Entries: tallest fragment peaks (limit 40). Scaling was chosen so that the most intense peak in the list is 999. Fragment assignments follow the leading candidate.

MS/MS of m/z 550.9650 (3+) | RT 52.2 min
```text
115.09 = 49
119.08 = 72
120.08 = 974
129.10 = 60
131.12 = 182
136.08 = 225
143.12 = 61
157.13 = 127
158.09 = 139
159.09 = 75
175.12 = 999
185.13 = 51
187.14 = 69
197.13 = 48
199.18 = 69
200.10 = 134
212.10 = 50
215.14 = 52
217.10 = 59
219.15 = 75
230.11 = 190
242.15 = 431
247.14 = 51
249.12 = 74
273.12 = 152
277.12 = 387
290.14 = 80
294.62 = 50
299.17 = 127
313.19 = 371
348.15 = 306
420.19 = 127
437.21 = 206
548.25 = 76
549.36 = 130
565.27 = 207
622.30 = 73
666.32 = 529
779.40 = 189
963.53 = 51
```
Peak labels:
- y1, 175.12
- y2, 290.14
- y3, 437.21
- y4, 565.27
- y5, 666.32
- y6, 779.40
- b2, 242.15
- b3, 313.19
- y1-NH3, 158.09
- y2-NH3, 273.12
- y3-NH3, 420.19
- y4-NH3, 548.25
- internal AL-CO, 157.13
- internal AL, 185.13
- internal LT-CO, 187.14
- internal LT-H2O, 197.13
- internal QA, 200.10
- internal TQ-H2O, 212.10
- internal LT, 215.14
- internal VF-CO, 219.15
- internal TQ, 230.11
- internal VF, 247.14
- internal FE-CO, 249.12
- internal FE, 277.12
- internal QAV, 299.17
- internal FEA, 348.15
- imm F, 120.08
Proposed sequence: LQAVFEALLTQFDR
Probability: 99%
Modifications: none | Share of listed intensity explained: 84% | Protein: Polycystin-1 (PKD1, P98161) | Residues: 4215-4228 | Stretches of unproven order: L1-Q2, V4-L8

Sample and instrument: Sample: Homo sapiens. Digestion of the proteins employed trypsin. Fragmented using HCD.